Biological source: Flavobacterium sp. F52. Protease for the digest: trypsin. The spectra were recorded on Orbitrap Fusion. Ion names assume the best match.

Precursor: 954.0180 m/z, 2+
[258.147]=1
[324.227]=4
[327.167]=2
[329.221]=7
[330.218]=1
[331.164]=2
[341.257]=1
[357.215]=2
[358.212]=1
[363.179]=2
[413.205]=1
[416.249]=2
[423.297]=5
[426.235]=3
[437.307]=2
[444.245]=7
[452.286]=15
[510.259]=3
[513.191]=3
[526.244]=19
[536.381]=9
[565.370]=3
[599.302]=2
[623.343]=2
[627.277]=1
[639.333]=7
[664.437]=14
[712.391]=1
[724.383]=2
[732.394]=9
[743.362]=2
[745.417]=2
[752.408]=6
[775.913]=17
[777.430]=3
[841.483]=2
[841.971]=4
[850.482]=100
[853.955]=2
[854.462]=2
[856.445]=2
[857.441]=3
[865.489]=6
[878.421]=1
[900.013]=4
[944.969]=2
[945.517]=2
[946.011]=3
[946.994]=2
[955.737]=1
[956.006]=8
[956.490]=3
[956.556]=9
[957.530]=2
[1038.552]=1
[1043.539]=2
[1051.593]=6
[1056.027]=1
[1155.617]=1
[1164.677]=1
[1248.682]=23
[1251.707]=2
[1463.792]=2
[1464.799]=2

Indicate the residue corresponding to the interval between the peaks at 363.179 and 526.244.
The gap comes to 163.065. The residue that fits is tyrosine (Y), residue mass 163.063.

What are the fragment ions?
363.179 -> y3; 526.244 -> y4; 639.333 -> y5; 752.408 -> y6; 865.489 -> y7; 1051.593 -> y9; 1164.677 -> y10; 1463.792 -> y13; 732.394 -> y13 2+; 775.913 -> y14 2+; 853.955 -> y16 2+; 258.147 -> b3; 357.215 -> b4; 444.245 -> b5; 743.362 -> b8; 856.445 -> b9; 1155.617 -> b12; 426.235 -> b5-H2O; 416.249 -> a5; 945.517 -> p-NH3 2+; 413.205 -> PSDI internal; 599.302 -> PSDISV internal; 854.462 -> y16 2+ isotope; 946.011 -> p-NH3 2+ isotope; 1464.799 -> y13 isotope

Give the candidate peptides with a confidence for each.
ISGVSPSDISVLLIYMGR
Certainty: firm, 99%
Other candidates: none in contention

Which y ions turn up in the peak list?
y3, y4, y5, y6, y7, y9, y10, y13, y14 and y16.